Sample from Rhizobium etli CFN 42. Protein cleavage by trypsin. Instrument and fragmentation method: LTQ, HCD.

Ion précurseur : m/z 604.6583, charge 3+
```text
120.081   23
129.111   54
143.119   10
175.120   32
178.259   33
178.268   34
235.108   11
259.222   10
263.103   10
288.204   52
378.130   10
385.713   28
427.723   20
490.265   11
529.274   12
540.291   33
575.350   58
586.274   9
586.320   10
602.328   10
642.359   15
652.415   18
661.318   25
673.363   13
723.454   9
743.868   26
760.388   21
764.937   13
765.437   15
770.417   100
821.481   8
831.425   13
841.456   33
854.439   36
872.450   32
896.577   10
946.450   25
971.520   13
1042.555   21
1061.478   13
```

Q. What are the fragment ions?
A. 175.120 y(1), 385.713 y(7)++, 427.723 b(8)-H2O++, 529.274 b(5), 602.328 y(5), 642.359 b(6), 673.363 y(6), 770.417 y(7), 841.456 y(8), 854.439 b(8)-H2O, 872.450 b(8), 971.520 b(9), 1042.555 b(10)

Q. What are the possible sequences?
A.
1. RLGSDIETVAPAELGQR (0.99)

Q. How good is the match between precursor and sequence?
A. Calc. m/z 604.6585, error -0.4 ppm.